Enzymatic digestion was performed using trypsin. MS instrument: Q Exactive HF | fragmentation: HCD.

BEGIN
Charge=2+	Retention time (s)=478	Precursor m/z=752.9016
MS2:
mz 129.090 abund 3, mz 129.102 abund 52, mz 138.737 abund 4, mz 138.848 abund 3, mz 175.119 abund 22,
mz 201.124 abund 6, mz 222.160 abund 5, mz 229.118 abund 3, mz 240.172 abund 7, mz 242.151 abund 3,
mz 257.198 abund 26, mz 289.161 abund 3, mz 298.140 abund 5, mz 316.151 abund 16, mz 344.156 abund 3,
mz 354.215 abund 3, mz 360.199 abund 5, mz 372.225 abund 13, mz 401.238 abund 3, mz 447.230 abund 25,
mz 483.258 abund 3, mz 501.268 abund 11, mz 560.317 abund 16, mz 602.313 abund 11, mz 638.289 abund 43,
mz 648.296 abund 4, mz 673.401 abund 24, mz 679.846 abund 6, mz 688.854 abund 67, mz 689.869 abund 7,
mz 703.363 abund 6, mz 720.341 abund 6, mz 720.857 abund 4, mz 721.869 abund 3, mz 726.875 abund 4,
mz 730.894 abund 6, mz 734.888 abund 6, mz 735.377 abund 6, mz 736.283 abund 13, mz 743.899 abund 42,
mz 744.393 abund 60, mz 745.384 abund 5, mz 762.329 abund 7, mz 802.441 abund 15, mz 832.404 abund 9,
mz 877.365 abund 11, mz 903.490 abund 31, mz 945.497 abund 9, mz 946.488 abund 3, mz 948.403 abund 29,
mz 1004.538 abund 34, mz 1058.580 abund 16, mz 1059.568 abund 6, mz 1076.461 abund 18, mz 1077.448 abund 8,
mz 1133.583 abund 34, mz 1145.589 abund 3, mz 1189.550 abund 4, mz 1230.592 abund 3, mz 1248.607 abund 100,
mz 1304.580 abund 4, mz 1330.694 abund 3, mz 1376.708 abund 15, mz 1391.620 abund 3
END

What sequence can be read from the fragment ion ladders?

Neutral mass 1503.789 Da (precursor m/z 752.9016, 2+).

y series | from C-terminus | start H2O + H+ (19.018):
y1 175.119: +156.101 = R
y2 289.161: +114.042 = N
y3 360.199: +71.038 = A
y4 447.230: +87.031 = S
y5 560.317: +113.087 = L/I
y6 673.401: +113.084 = L/I
y7 802.441: +129.040 = E
y8 903.490: +101.049 = T
y9 1004.538: +101.048 = T
y10 1133.583: +129.045 = E
y11 1248.607: +115.024 = D
y12 1376.708: +128.101 = K
From the final y ion to the whole peptide (MH+): 128.09 = K

b series, N-terminal end first, starting from the mass of a proton (1.007):
b2 257.198: +256.191 = maybe K + K
b3 372.225: +115.027 = D
b4 501.268: +129.043 = E
b5 602.313: +101.045 = T
b6 703.363: +101.050 = T
b7 832.404: +129.041 = E
b8 945.497: +113.093 = L/I
b9 1058.580: +113.083 = L/I
b? 1330.694: +272.114 = a gap of unknown composition
Last b -> MH+ - H2O (whole peptide): 156.09 = R

KKDETTELISANR is the matched peptide, and its calculated mass is 1503.789 Da. Caveat: nothing in these steps tells L from I.

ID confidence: near certain
Peak labels:
175.119 → y1
240.172 → b2-NH3
257.198 → b2
289.161 → y2
354.215 → b3-H2O
360.199 → y3
372.225 → b3
447.230 → y4
483.258 → b4-H2O
501.268 → b4
560.317 → y5
602.313 → b5
673.401 → y6
679.846 → y12-H2O++
688.854 → y12++
703.363 → b6
743.899 → p-H2O++
744.393 → p-NH3++
802.441 → y7
832.404 → b7
903.490 → y8
945.497 → b8
1004.538 → y9
1058.580 → b9
1133.583 → y10
1230.592 → y11-H2O
1248.607 → y11
1330.694 → b12
1376.708 → y12
Likely interfering peptide: ISDLQADNEESQR, charge 2, m/z 752.85; its peaks: b2 201.124, b3 316.151, y5 648.296, y7 877.365, y8 948.403, y9 1076.461, y10 1189.550, y11 1304.580